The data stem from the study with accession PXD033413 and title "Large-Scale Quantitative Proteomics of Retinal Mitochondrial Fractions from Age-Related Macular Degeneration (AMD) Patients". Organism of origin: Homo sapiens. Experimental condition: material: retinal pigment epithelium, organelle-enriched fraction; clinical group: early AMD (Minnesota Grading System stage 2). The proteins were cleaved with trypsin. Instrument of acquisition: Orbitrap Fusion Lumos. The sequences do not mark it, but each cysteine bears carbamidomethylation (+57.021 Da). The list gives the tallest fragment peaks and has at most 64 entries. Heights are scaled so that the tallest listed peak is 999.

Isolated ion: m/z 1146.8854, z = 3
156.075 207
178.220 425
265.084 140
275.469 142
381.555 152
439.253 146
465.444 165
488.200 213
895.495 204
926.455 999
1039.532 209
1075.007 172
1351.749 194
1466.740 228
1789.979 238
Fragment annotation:
y1: 156.075
y8: 926.455
y9: 1039.532
y12: 1351.749
y13: 1466.740
y16: 1789.979
y16²⁺: 895.495
int(DPLL): 439.253
Likeliest peptide: MEDGSLDITQSIEDDPLLDAQLLPHHSLQAH, 60%
Measured neutral mass: 3437.634 Da